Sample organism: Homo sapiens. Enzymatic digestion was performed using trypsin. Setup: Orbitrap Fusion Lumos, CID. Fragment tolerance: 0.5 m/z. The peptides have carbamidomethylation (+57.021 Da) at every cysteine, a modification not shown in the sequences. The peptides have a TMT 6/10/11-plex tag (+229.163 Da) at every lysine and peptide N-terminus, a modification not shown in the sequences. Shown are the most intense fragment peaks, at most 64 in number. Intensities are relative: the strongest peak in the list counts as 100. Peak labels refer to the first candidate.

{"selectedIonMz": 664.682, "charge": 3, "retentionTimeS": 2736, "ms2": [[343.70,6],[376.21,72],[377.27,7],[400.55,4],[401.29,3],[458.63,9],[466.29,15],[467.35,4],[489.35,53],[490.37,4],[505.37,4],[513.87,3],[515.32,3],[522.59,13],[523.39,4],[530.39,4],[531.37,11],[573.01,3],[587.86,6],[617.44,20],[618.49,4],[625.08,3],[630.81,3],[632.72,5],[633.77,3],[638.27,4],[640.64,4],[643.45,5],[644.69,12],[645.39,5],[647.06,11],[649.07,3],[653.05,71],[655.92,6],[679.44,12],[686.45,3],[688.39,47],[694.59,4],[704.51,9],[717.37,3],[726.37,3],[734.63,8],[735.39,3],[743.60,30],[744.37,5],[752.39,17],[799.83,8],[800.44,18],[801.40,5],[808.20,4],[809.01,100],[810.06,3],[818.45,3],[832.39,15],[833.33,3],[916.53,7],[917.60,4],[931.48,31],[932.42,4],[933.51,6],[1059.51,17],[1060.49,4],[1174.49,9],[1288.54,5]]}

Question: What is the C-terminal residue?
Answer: Lysine, K.

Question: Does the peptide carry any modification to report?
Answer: No reportable modification.

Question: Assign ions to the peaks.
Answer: y1 +K = 376.21, y2 +L = 489.35, y3 +Q = 617.44, y4 +S = 704.51, y5 +N = 818.45, y6 +D = 933.51, y7 2+ +Q = 531.37, y9 2+ +DV = 638.27, b3 +GID = 515.32, b5 +SD = 717.37, b6 +D = 832.39, b7 +V = 931.48, b7 2+ = 466.29, b8 +Q = 1059.51, b8 2+ = 530.39, b9 +D = 1174.49, b9 2+ = 587.86, b10 +N = 1288.54, b10 2+ = 644.69, b11 2+ +S = 688.39, b12 2+ +Q = 752.39, b13 2+ +L = 809.01, y4-H2O = 686.45, y5-H2O = 800.44, y6-NH3 = 916.53, b11-H2O 2+ = 679.44, b12-H2O 2+ = 743.60, b13-H2O 2+ = 799.83, y1 isotope = 377.27, y2 isotope = 490.37, y3 isotope = 618.49, y5-H2O isotope = 801.40, b6 isotope = 833.33, y6-NH3 isotope = 917.60, b7 isotope = 932.42, b8 isotope = 1060.49

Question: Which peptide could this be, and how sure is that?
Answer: GIDSDDVQDNSQLK
Reliability: confident
Competing matches: none in contention